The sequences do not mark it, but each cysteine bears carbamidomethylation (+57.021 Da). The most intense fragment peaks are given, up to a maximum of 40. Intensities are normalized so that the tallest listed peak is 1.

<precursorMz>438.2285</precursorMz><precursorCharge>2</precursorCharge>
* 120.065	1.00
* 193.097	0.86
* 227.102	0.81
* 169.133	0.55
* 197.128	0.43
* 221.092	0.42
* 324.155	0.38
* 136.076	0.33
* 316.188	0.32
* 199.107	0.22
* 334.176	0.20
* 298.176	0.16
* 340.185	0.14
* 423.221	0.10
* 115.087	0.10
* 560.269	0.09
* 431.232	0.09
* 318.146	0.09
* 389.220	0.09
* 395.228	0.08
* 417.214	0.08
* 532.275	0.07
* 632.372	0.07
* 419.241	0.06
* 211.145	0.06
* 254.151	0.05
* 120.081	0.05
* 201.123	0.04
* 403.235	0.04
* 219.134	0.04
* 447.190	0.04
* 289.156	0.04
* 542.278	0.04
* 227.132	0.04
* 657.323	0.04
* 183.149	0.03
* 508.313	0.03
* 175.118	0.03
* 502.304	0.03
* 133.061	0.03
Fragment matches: y1 +T (120.07) | y2 +V (219.13) | y3 +P (316.19) | y5 +PE (542.28) | b2 +GY (221.09) | b3 +L (334.18) | b4 +P (431.23) | b5 +E (560.27) | b6 +P (657.32) | y2-H2O (201.12) | y3-H2O (298.18) | a2 (193.10) | a4 (403.24) | a5 (532.28) | int PV-CO (169.13) | int LP-CO (183.15) | int PV (197.13) | int PE-CO (199.11) | int LP (211.15) | int PE (227.10) | int PEP (324.16) | int LPE (340.19) | int PEPV (423.22) | imm. Y (136.08)
Matches: {"GYLPEPVT": "near certain"}
PTMs: none; Chemical formula: C41H62N8O13; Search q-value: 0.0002; Specificity: one end was not made by the enzyme

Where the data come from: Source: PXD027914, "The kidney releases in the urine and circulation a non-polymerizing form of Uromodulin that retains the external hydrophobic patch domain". Sample organism: Homo sapiens. Sample conditions: material: urine; method: Orbitrap Exploris 480, FAIMS 3 compensation voltages, 180 min gradient. Proteolysis: trypsin. Fragmentation was done with HCD.